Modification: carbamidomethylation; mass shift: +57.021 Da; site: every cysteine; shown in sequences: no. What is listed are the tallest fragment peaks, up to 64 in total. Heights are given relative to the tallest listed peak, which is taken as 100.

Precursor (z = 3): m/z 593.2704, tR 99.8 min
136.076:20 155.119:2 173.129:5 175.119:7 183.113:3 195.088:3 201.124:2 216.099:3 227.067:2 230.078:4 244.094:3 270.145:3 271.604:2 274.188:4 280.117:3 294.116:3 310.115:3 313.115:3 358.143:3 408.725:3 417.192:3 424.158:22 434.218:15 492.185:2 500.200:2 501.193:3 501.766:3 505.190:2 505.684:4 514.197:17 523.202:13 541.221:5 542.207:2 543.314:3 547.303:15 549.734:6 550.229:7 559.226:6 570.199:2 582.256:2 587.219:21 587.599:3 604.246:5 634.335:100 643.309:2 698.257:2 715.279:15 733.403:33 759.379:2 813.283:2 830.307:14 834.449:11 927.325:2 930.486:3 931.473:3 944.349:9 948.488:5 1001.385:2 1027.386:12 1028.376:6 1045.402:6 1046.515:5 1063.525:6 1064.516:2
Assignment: HGDNYQDNTVSLCVR
Chance of being right: 99%
Close rivals: none
Chemical formula: C72H112N24O27S | Calculated mass: 1776.7849 Da | Intensity explained: 85% | Bonds covered: 13 of 14 | Measured neutral mass: 1776.789 Da | Stretches of unproven order: H1-G2
Assigned peaks: 634.335 y(5); 733.403 y(6); 424.158 b(4); 587.219 b(5); 136.076 immonium Y; 514.197 b(9)-H2O++; 434.218 y(3); 715.279 b(6); 547.303 y(4); 830.307 b(7); 523.202 b(9)++; 1027.386 b(9)-H2O; 834.449 y(7); 944.349 b(8); 175.119 y(1); 1028.376 b(9)-NH3; 1045.402 b(9); 1063.525 y(9); 559.226 a(5); 948.488 y(8); 173.129 internal-TV-CO; 230.078 internal-DN; 274.188 y(2); 294.116 b(5)++; 195.088 b(2); 216.099 internal-NT; 417.192 y(3)-NH3; 931.473 y(8)-NH3; 310.115 b(3); 408.725 y(7)-H2O++; 183.113 internal-TV-H2O; 930.486 y(8)-H2O; 358.143 b(6)++; 587.599 p-NH3+++; 244.094 internal-QD; 570.199 b(5)-NH3; 927.325 b(8)-NH3; 201.124 internal-TV; 813.283 b(7)-NH3; 698.257 b(6)-NH3

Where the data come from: Sample details: organism: Synechococcus; treatment: cyanophage infection. The digesting enzyme was trypsin. The measurements used Q Exactive as the mass spectrometer and HCD for fragmentation.